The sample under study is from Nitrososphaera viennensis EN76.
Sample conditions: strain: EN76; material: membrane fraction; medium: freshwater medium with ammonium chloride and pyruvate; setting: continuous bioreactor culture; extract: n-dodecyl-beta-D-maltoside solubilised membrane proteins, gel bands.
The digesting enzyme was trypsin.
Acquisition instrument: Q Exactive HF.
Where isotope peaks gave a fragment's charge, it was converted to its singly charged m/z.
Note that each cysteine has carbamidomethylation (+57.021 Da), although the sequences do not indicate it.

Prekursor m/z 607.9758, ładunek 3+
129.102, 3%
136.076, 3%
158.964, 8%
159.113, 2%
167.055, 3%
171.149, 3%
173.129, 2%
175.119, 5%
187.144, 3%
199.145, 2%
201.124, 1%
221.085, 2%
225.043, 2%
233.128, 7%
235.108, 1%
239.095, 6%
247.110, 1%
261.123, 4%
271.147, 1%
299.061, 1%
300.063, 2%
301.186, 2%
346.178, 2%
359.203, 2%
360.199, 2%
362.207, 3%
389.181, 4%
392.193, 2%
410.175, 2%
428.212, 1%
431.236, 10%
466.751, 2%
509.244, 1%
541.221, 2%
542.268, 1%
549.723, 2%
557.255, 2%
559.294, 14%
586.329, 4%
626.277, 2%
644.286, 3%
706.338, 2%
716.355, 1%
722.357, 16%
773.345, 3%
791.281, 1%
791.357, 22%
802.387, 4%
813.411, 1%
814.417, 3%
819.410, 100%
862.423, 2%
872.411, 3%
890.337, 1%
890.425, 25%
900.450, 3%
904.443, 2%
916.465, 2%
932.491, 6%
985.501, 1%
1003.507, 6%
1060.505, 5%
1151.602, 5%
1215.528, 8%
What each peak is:
175.119  y1+
360.199  y3+
431.236  y4+
559.294  y5+
722.357  y6+
819.410  y7+
932.491  y8+
466.751  y8++
428.212  b4+
557.255  b5+
644.286  b6+
791.357  b7+
890.425  b8+
1003.507  b9+
542.268  y5-NH3+
802.387  y7-NH3+
626.277  b6-H2O+
773.345  b7-H2O+
872.411  b8-H2O+
985.501  b9-H2O+
862.423  a8+
233.128  internal PY-CO
235.108  internal SF
261.123  internal PY
389.181  internal PYQ
136.076  imm(Y)
Call: SPKDESFVLPYQAANR, confident
Modifications: none | Error: -0.1 ppm | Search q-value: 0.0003 | Protein: Uncharacterized protein (NVIE_1297, A0A060HJR8) | Species: Nitrososphaera viennensis | Observed mass: 1820.906 Da | Order not shown by the fragments: S1-D4, A14-N15